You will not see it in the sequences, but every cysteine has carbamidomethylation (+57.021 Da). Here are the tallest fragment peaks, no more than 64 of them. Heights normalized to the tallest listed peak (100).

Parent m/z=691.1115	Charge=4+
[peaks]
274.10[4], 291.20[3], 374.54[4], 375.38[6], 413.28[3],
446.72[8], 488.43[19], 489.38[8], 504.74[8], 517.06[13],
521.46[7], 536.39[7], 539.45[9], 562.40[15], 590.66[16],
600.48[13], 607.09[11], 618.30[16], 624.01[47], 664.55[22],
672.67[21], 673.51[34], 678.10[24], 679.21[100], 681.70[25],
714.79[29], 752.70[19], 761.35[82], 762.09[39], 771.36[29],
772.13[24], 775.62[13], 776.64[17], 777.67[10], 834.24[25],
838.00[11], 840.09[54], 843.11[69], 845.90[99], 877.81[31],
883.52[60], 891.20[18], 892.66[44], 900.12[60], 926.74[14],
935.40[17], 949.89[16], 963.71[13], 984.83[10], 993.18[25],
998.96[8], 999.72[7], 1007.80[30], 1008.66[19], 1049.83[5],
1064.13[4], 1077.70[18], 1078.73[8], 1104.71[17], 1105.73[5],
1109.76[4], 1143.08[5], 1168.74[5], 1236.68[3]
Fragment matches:
291.20  y(2) +K[Label:13C(6)15N(2)]K[Label:13C(6)15N(2)]
521.46  y(4) +TE
1109.76  y(9)
761.35  y(12)^2+ +FQH
843.11  y(13)^2+ +Y
900.12  y(14)^2+ +N
600.48  y(14)^3+
993.18  y(16)^2+ +DA
845.90  y(21)^3+
664.55  b(6)
892.66  b(8) +ID
963.71  b(9) +A
1077.70  b(10) +N
539.45  b(10)^2+
877.81  b(15)^2+
1007.80  b(17)^2+ +PY
1064.13  b(18)^2+ +L
752.70  y(12)-H2O^2+
834.24  y(13)-H2O^2+
891.20  y(14)-H2O^2+
1078.73  b(10) 13C
First choice: LLDK[Label:13C(6)15N(2)]GEIDANYFQHTPYLNTEK[Label:13C(6)15N(2)]K[Label:13C(6)15N(2)]
Estimated probability: 99%
Chemical formula: C106[13C]18H189N25[15N]6O39
Calculated mass: 2760.4185 Da
Mass error: -0.6 ppm
Backbone bonds with an ion: 13 of 22

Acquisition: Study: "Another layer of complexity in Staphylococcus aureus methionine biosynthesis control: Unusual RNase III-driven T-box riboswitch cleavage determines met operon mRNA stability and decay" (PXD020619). Organism(s): Staphylococcus aureus subsp. aureus str. Newman. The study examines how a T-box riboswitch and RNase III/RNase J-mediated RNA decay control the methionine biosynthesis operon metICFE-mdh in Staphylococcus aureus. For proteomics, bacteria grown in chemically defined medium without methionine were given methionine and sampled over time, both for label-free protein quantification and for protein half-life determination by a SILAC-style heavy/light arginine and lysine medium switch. Recorded for this sample: strain: Newman; material: cells; medium: chemically defined medium without methionine; treatment: methionine addition after methionine deprivation; dose: 10 mM methionine. The proteins were cleaved with trypsin. MS2 resolution: low (0.5 m/z tolerance).